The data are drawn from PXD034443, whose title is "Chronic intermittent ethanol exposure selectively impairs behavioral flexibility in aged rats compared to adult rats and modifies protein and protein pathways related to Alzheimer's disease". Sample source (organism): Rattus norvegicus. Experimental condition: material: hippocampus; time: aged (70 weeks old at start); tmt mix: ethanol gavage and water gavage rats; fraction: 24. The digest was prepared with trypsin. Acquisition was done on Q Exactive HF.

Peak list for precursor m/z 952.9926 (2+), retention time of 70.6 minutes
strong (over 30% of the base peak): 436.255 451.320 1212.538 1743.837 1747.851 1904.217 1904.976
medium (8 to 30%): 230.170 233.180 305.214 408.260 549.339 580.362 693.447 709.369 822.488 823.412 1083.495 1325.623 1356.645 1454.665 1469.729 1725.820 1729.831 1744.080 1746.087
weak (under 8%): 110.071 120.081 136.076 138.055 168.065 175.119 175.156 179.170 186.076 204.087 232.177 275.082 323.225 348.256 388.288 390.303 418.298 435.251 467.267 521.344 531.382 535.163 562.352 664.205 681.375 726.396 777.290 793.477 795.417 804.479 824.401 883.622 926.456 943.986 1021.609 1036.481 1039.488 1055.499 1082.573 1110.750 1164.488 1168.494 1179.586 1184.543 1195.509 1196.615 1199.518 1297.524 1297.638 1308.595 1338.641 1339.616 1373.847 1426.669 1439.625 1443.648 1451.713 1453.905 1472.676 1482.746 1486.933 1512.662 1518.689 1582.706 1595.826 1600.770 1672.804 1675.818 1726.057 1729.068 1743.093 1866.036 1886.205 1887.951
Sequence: [+304.2071]-MIC[+57.0215]NMEELEK[+304.2071]
Probability: 99%
Not ruled out: none
Modifications: a TMTpro tag on the N-terminus, carbamidomethylation on C3 and a TMTpro tag on K10; Molecular formula: C68[13C]14H139N15[15N]4O25S3; Error: +0.2 ppm; Explained intensity: 55%; Species: Rattus norvegicus; Measured neutral mass: 1903.971 Da; Termini: one end was not made by the enzyme; Order taken from the database: M5-E6
Fragment assignments:
m/z 1904.976: precursor
m/z 436.255: b1
m/z 1212.538: b7
m/z 451.320: y1
m/z 1083.495: b6
m/z 305.214: whole tag
m/z 549.339: b2
m/z 1325.623: b8
m/z 1454.665: b9
m/z 693.447: y3
m/z 823.412: b4
m/z 580.362: y2
m/z 1356.645: y8
m/z 822.488: y4
m/z 1469.729: y9
m/z 709.369: b3
m/z 408.260: a1
m/z 1082.573: y6
m/z 1196.615: y7
m/z 1184.543: a7
m/z 521.344: a2
m/z 795.417: a4
m/z 943.986: precursor-H2O(2+)
m/z 1055.499: a6
m/z 681.375: a3
m/z 1195.509: b7-NH3
m/z 804.479: y4-H2O
m/z 1308.595: b8-NH3
m/z 562.352: y2-H2O
m/z 1426.669: a9
m/z 1339.616: y8-NH3
m/z 467.267: y5-H2O(2+)
m/z 1179.586: y7-NH3
m/z 1451.713: y9-H2O
m/z 1338.641: y8-H2O
m/z 535.163: C[+57.0215]NME internal